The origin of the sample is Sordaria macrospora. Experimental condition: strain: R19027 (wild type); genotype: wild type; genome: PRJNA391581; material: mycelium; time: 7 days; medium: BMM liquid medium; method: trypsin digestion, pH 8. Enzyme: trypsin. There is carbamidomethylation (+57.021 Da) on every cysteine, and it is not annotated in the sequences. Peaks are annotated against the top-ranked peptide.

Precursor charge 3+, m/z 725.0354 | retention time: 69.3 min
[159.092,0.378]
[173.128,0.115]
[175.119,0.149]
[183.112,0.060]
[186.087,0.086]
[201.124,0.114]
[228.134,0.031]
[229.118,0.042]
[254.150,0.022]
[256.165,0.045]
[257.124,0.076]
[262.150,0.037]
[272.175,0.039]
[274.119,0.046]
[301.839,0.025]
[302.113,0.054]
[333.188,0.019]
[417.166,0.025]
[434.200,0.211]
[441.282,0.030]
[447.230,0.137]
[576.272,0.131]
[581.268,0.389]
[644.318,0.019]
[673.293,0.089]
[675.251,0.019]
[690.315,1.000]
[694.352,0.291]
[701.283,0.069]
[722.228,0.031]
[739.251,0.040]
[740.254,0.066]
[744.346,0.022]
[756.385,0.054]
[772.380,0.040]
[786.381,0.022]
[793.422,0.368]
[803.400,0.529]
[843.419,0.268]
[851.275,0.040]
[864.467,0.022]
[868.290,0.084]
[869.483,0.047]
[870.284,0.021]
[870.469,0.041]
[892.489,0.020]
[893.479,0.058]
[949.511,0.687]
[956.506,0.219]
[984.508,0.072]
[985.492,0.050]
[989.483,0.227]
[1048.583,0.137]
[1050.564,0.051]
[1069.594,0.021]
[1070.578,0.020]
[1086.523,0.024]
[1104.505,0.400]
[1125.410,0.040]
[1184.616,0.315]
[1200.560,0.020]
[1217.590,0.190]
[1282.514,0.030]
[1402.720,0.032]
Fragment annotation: 159.092 imm. W; 173.128 a2; 175.119 y1; 183.112 b2-H2O; 186.087 NA internal; 201.124 b2; 228.134 IN internal; 229.118 ID internal; 254.150 b3-H2O; 262.150 y2; 274.119 DW-CO internal; 302.113 DW internal; 333.188 y3; 441.282 KQAI internal; 447.230 y4; 576.272 y5; 644.318 b6; 673.293 y6-NH3; 690.315 y6; 756.385 y13-H2O(2+); 772.380 b7; 803.400 y7; 843.419 b8; 956.506 b9; 989.483 y8; 1069.594 b10; 1104.505 y9; 1184.616 b11; 1200.560 y10-NH3; 1217.590 y10
Sequence: VTADEKQAIIDWINENASR, probability 0.99
Mods: none; Chemical formula: C93H149N27O33; Theoretical neutral mass: 2172.0811 Da; Observed mass: 2172.084 Da; Order not fixed by the main ion series: V1-T2, A3-K6